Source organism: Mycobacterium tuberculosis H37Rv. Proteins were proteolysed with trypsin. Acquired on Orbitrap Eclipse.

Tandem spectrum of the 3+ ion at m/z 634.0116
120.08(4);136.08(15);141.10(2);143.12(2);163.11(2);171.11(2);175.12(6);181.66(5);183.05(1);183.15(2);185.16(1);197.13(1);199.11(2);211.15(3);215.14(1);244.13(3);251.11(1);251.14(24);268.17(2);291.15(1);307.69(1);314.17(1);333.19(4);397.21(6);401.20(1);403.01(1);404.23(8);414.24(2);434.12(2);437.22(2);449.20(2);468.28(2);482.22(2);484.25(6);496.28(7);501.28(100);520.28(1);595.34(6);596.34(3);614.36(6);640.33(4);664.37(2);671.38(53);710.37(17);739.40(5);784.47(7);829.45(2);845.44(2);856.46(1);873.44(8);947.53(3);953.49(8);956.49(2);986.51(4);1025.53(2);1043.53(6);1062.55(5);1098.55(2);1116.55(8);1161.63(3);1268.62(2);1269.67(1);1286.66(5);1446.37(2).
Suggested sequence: SGVPLGEVVDYLGIPASAR (99%)
PTMs: none
Matched intensity: 78%
Bond coverage: 12 of 18
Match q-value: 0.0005
Protein: ESX-3 secretion-associated protein EspG3 (espG3, P9WJC7)
Position in protein: 179-197
Peaks accounted for: 501.28 is y(5); 671.38 is y(7); 251.14 is y(5)++; 136.08 is imm Y; 404.23 is y(4); 1116.55 is b(11); 953.49 is b(10); 784.47 is y(8); 496.28 is internal-PLGEV; 484.25 is y(5)-NH3; 614.36 is y(6); 397.21 is internal-PLGE; 175.12 is y(1); 595.34 is internal-PLGEVV; 1286.66 is b(13); 739.40 is b(8); 1062.55 is y(10); 333.19 is y(3); 640.33 is b(7); 947.53 is y(9); 244.13 is b(3); 1161.63 is y(11); 211.15 is internal-PL; 183.15 is internal-PL-CO; 1098.55 is b(11)-H2O; 143.12 is internal-LG-CO; 171.11 is internal-LG; 449.20 is internal-DYLG; 268.17 is internal-PLG; 307.69 is y(6)++; 314.17 is internal-VVD; 197.13 is internal-VP